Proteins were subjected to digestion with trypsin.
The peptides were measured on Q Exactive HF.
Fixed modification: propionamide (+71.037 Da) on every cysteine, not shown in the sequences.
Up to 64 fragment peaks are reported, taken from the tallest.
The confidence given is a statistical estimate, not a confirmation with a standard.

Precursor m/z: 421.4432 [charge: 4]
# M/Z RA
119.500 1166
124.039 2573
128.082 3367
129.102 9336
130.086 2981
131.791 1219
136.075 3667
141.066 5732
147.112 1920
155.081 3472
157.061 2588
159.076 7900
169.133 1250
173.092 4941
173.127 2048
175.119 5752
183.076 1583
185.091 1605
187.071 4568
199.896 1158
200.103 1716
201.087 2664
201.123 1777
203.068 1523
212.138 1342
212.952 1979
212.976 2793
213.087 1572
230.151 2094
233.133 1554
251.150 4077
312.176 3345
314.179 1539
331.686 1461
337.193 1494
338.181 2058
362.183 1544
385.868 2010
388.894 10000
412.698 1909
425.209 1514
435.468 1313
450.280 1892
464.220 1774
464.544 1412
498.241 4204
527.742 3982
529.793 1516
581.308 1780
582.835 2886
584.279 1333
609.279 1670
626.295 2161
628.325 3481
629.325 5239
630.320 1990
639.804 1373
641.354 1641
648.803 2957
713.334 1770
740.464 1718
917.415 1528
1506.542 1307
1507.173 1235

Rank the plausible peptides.
- GEAEELHYQQGEHR 99%

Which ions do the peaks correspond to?
136.075 [immonium Y], 159.076 [a2], 175.119 [y1], 187.071 [b2], 312.176 [y2], 498.241 [y4], 527.742 [y8^2], 584.279 [y9^2], 609.279 [y5-NH3], 626.295 [y5], 639.804 [y10-H2O^2], 648.803 [y10^2], 713.334 [y11^2], 917.415 [y7]